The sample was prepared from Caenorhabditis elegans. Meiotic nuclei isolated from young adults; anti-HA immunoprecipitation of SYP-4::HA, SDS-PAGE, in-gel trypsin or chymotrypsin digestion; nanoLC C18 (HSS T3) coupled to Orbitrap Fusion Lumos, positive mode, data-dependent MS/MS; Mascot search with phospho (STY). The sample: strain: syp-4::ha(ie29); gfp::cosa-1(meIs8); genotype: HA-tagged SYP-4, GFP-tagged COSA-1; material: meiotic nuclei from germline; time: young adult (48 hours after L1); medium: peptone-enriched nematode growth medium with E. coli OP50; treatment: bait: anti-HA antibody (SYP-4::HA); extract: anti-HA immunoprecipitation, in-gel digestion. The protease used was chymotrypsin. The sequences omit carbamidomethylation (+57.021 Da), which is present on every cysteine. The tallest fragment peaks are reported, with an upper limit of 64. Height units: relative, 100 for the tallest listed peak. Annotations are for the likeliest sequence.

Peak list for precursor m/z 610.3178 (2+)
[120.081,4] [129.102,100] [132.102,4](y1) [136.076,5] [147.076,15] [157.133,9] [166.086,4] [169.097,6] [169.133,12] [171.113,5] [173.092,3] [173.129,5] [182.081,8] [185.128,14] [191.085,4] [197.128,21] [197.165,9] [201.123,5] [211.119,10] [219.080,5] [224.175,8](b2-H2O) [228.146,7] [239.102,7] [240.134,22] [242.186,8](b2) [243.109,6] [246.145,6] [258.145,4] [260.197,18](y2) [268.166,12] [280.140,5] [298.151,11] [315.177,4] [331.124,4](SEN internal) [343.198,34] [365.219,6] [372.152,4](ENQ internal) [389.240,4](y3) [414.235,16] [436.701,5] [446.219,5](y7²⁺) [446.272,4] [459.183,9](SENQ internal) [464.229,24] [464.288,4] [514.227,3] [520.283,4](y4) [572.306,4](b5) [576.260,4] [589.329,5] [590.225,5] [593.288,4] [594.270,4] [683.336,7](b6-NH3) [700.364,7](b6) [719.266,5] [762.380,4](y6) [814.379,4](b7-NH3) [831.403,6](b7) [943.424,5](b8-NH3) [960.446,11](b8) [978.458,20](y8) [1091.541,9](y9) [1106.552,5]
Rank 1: KLSENQMEKL
Reliability: 99%
Chemical formula: C51H90N14O18S | Monoisotopic mass: 1218.6278 Da | Precursor mass error: -5.6 ppm | Intensity explained: 24% | Bond coverage: 9 of 9 | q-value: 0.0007 | From protein: Small ribosomal subunit protein mS35 mitochondrial conserved domain-containing protein (mrps-35, Q9NEI6) | Position in protein: 223-232 | Protein's organism: Caenorhabditis elegans | Measured neutral mass: 1218.621 Da